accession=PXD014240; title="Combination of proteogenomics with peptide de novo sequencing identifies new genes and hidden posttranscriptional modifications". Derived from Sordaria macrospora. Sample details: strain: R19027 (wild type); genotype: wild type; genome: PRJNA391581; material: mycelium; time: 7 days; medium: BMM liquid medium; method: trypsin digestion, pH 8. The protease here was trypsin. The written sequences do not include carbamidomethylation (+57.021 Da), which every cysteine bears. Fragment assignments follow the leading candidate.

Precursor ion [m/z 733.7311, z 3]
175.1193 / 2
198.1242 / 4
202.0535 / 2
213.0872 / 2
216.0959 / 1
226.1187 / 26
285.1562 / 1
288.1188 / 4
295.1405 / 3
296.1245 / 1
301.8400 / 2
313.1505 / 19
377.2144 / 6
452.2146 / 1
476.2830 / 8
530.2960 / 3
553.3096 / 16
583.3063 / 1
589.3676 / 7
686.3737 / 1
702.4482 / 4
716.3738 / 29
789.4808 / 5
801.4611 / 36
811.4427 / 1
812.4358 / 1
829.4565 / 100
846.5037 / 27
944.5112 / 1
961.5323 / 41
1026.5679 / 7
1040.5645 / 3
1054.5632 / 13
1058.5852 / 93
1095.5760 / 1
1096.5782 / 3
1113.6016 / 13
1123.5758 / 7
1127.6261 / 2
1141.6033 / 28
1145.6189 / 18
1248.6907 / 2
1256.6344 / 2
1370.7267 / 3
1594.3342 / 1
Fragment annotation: 175.1193 = y1, 377.2144 = y3, 476.2830 = y4, 589.3676 = y5, 702.4482 = y6, 789.4808 = y7, 846.5037 = y8, 961.5323 = y9, 1058.5852 = y10, 1145.6189 = y11, 1370.7267 = y13, 553.3096 = b5, 716.3738 = b6, 829.4565 = b7, 1054.5632 = b9, 1141.6033 = b10, 944.5112 = y9-NH3, 1040.5645 = y10-H2O, 811.4427 = b7-H2O, 812.4358 = b7-NH3, 801.4611 = a7, 1026.5679 = a9, 1113.6016 = a10, 198.1242 = internal PQ-CO, 213.0872 = internal PN[+0.9840], 216.0959 = internal QS, 226.1187 = internal PQ, 295.1405 = internal PQS-H2O, 313.1505 = internal PQS, 583.3063 = internal PN[+0.9840]GSLL
Putative IDs:
1. RPLADYLPQSPN[+0.9840]GSLLVTTR: 0.99
Modified residues: deamidation on N12
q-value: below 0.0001
Protein: Kinesin light chain (SMACR_06355, A0A8S8ZHW1)
Species: Sordaria macrospora
Observed mass: 2198.171 Da